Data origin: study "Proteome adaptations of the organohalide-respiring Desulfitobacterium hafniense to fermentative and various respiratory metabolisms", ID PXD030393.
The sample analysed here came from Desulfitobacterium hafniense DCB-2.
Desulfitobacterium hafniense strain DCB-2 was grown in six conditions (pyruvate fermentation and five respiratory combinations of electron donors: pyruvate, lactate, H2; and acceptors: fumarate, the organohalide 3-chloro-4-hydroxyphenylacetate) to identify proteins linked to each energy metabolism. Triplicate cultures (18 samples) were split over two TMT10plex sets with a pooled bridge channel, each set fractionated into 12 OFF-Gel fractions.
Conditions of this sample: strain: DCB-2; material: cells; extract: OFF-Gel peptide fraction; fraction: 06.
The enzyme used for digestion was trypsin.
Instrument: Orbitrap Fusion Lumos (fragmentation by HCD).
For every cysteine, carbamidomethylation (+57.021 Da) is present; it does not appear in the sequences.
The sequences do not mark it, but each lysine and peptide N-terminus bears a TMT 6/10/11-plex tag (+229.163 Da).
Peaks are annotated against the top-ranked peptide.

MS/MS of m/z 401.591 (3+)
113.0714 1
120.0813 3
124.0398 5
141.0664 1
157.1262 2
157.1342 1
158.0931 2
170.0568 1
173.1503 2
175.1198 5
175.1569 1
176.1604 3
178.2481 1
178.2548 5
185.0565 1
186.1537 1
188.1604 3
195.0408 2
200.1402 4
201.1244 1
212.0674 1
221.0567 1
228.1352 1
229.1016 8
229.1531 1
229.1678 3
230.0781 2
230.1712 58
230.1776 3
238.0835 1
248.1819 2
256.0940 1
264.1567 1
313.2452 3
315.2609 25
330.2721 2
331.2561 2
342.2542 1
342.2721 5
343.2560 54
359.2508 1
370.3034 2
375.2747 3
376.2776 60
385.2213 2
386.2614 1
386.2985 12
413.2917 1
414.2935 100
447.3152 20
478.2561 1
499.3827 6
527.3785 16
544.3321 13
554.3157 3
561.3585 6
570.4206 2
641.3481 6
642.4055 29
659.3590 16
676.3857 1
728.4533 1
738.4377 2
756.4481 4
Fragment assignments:
376.2776,y1 +K
447.3152,y2 +A
561.3585,y3 +N
676.3857,y4 +D
343.2560,b1 +I
414.2935,b2 +A
527.3785,b3 +I
642.4055,b4 +D
756.4481,b5 +N
359.2508,y1-NH3
544.3321,y3-NH3
659.3590,y4-NH3
738.4377,b5-H2O
315.2609,a1
386.2985,a2
499.3827,a3
728.4533,a5
230.0781,int DN
230.1712,whole tag
Likeliest peptide: IAIDNAK
Certainty: secure
Runners-up: none in contention
Calculated mass: 1201.7436 Da | Cleavages seen: 6 of 6 | Source protein: Probable transcriptional regulatory protein Dhaf_3629 (Dhaf_3629, B8FQV9) | Residues the ladder does not order: none